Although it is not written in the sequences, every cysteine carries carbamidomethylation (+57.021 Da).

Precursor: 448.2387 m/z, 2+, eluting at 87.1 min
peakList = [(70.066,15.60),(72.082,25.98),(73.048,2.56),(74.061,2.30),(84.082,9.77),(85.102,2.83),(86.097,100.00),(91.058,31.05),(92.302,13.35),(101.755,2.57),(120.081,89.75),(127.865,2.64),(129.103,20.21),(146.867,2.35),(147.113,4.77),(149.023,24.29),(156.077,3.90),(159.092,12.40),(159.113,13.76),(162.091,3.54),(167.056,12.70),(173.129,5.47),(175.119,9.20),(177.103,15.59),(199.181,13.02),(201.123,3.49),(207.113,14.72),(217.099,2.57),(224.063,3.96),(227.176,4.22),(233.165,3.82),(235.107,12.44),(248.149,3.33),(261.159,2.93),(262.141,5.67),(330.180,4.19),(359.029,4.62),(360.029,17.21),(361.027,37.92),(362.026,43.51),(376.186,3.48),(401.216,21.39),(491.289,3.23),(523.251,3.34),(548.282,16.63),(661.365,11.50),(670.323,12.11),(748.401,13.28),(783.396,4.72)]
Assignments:
ion	m/z
immonium P	70.066
immonium L/I	86.097
immonium F	120.081
int(SL-CO)	173.129
y1	175.119
int(SL)	201.123
a2	207.113
b2-H2O	217.099
int(LF-CO)	233.165
b2	235.107
int(LF)	261.159
b3-H2O	330.180
y3	401.216
y4	548.282
y5	661.365
y6	748.401
Peptide call: FSLFPER (confidence 0.99)
Chemical formula: C43H62N10O11 | Calculated mass: 894.4600 Da | Cleavages seen: 5 of 6 | Order taken from the database: P5-E6

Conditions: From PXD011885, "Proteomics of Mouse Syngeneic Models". Taxonomy: Mus musculus. Sample conditions: strain: MC38; tumor type: colorectal cancer; extract: membrane-enriched fraction. Proteolysis: trypsin. Spectra were recorded on Q Exactive using HCD fragmentation.